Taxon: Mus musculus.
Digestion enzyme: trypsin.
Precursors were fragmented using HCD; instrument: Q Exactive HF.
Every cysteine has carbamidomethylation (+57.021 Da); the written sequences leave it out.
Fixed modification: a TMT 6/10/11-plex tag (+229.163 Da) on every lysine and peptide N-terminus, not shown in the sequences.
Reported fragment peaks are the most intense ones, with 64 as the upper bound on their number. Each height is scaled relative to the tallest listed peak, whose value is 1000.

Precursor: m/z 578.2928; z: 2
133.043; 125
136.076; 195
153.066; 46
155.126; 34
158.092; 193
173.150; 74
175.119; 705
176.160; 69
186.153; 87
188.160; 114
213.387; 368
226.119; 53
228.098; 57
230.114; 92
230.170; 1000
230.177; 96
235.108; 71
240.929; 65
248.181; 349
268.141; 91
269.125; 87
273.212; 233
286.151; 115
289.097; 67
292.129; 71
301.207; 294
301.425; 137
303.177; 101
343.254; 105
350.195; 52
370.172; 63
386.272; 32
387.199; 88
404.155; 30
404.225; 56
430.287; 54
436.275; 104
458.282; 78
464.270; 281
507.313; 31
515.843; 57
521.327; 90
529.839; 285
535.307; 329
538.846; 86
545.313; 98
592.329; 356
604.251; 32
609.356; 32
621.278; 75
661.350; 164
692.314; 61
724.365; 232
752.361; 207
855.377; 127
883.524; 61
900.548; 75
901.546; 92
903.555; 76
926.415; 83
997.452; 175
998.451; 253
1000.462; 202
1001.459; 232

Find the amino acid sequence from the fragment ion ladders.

For the precursor at m/z 578.2928 in charge state 2+, the neutral mass is 1154.571 Da.

y series, read from the C-terminus, starting from water plus a proton (19.018):
y1 175.119: +156.101 = R
y2 303.177: +128.058 = Q
y3 404.225: +101.048 = T
y5 621.278: +217.053 = a gap that could be C(+57.02) + G
y6 692.314: +71.036 = A
y7 855.377: +163.063 = Y
Mass difference, last y ion to MH+: 300.20 = A with the terminal +229.16

b series | from N-terminus | start H+ (1.007):
b1 301.207: +300.200 = A with the terminal +229.16
b2 464.270: +163.063 = Y
b3 535.307: +71.037 = A
b4 592.329: +57.022 = G
b5 752.361: +160.032 = C(+57.02)
Delta (MH+ - H2O - last b): 385.21 = a gap, not read here

The matched peptide reads AYAGCTQR and has a calculated mass of 1154.571 Da.

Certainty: 0.99
Interpreted peaks:
- 133.043: C(cam) immonium
- 136.076: Y immonium
- 158.092: y1-NH3
- 175.119: y1
- 230.170: cleaved tag
- 273.212: a1
- 286.151: y2-NH3
- 289.097: int AGC
- 292.129: int YAG
- 301.207: b1
- 303.177: y2
- 387.199: y3-NH3
- 404.225: y3
- 436.275: a2
- 464.270: b2
- 507.313: a3
- 535.307: b3
- 592.329: b4
- 604.251: y5-NH3
- 621.278: y5
- 692.314: y6
- 724.365: a5
- 752.361: b5
- 855.377: y7